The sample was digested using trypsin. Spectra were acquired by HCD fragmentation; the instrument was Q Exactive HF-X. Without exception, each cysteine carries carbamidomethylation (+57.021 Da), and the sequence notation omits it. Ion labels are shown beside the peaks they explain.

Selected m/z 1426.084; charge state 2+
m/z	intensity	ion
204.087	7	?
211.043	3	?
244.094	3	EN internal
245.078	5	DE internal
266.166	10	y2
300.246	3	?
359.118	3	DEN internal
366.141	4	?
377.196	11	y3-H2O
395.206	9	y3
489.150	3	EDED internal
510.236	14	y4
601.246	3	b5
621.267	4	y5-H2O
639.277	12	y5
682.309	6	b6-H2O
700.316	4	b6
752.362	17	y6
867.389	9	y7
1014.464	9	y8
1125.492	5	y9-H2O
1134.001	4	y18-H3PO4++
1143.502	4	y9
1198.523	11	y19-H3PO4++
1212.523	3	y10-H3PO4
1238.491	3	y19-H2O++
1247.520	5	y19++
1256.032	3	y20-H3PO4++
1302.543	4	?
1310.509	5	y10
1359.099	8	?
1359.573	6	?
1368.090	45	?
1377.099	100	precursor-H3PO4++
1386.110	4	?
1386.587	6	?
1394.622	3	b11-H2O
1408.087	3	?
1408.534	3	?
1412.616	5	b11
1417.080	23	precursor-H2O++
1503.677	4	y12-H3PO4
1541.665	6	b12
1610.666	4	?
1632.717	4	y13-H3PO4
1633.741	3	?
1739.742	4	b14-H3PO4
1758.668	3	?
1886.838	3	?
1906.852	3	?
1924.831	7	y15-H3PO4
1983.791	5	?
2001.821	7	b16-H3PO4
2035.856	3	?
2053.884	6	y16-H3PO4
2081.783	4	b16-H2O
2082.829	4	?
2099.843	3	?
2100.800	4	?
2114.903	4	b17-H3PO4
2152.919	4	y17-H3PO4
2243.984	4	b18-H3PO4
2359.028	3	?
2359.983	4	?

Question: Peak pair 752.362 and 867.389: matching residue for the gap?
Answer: The match is aspartate (D): gap 115.027, residue mass 115.027.

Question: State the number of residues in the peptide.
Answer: Number of residues: 22.

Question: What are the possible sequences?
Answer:
- ELDENVEYEER[Label:13C(6)]ES[Phospho]EFDIEDEDK[Label:2H(4)]: 99%

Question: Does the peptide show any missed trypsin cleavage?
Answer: No missed sites.

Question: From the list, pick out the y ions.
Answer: y2, y3, y4, y5, y6, y7, y8, y9, y10 and y19.